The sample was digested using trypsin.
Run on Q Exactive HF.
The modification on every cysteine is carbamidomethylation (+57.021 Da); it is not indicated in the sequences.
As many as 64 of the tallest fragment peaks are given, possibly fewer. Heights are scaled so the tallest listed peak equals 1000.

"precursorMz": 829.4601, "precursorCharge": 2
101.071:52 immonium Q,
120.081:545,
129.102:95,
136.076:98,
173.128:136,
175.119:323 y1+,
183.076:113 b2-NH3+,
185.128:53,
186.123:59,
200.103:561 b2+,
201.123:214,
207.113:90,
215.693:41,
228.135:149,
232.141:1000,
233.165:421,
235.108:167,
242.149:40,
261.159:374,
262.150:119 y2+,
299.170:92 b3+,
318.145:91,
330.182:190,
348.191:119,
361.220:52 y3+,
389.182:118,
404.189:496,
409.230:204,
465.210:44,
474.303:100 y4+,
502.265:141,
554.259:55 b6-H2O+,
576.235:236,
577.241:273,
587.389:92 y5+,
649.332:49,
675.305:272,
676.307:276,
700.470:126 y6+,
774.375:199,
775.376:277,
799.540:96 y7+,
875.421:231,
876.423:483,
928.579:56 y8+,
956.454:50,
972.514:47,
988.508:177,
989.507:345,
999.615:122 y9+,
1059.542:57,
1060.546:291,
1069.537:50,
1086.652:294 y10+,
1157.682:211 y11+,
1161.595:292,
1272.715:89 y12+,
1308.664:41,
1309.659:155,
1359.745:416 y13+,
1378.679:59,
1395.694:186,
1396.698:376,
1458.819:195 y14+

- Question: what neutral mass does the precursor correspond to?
  Taking the proton mass 1.00728 off the m/z and then multiplying by 2 gives 1656.906 Da.

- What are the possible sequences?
  AQVSDASAEVLLLVSR
Probability: 0.99
Next best: nothing close

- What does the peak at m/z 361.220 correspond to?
  At m/z 361.220 the ion is y3+, which denotes the last 3 residues (VSR), charge 1+.